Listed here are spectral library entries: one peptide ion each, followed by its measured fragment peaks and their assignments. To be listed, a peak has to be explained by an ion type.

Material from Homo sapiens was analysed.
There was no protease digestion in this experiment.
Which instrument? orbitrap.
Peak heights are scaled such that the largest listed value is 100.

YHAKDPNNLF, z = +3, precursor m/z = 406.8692
* 86.096=39.7 [immonium L/I]
* 87.056=3.5 [immonium N]
* 110.072=10.2 [immonium H]
* 120.081=100.0 [immonium F]
* 136.076=16.8 [immonium Y]
* 166.086=39.4 [y1]
* 212.103=6.7 [internal PN]
* 273.135=6.4 [a2]
* 301.130=24.5 [b2]
* 326.147=2.3 [internal PNN]
* 372.165=5.8 [b3]
* 470.718=2.4 [b8²⁺]
* 615.290=2.6 [b5]
* 923.403=5.0 [b8-NH3]
* 1218.586=15.6 [precursor]
Confidence in the match: 99%

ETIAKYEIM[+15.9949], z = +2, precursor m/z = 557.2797
* 84.082=19.4 [immonium K-NH3]
* 86.097=79.7 [immonium L/I]
* 102.056=9.7 [a1]
* 136.076=8.3 [immonium Y]
* 166.053=100.0 [y1]
* 200.140=9.5 [internal AK]
* 203.103=13.8 [a2]
* 213.087=23.7 [b2-H2O]
* 215.139=9.6 [y2-CH4SO]
* 231.098=12.6 [b2]
* 279.138=22.2 [y2]
* 293.114=10.2 [internal YE]
* 326.171=17.0 [b3-H2O]
* 397.207=6.3 [b4-H2O]
* 406.199=7.4 [internal YEI]
* 492.243=6.6 [internal AKYE]
* 534.295=8.9 [internal KYEI]
* 635.338=6.2 [y5-CH4SO]
* 688.367=10.0 [b6-H2O]
* 699.338=16.4 [y5]
* 706.379=11.8 [b6]
* 752.364=8.1 [y6-H2O]
* 770.376=33.3 [y6]
* 817.408=17.2 [b7-H2O]
* 883.460=14.0 [y7]
Confidence in the match: 99%

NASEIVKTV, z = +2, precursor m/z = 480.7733
* 72.081=22.0 [immonium V]
* 74.061=10.4 [immonium T]
* 84.045=8.8 [immonium E-H2O]
* 84.082=13.6 [immonium K-NH3]
* 86.097=28.7 [immonium L/I]
* 87.056=17.1 [a1]
* 102.056=6.8 [immonium E]
* 118.087=8.4 [y1]
* 131.082=12.9 [internal AS-CO]
* 141.066=32.7 [internal AS-H2O]
* 158.093=100.0 [a2]
* 159.077=17.1 [internal AS]
* 169.061=8.0 [b2-NH3]
* 186.088=62.0 [b2]
* 201.124=11.2 [y2-H2O]
* 217.082=14.1 [internal SE]
* 219.135=16.9 [y2]
* 228.171=30.9 [internal VK]
* 255.110=7.1 [b3-H2O]
* 329.218=6.9 [y3-H2O]
* 330.167=33.7 [internal SEI]
* 347.230=34.3 [y3]
* 429.237=15.4 [internal SEIV]
* 446.298=17.8 [y4]
* 559.384=7.8 [y5]
* 688.420=7.2 [y6]
* 775.461=11.4 [y7]
Confidence in the match: 99%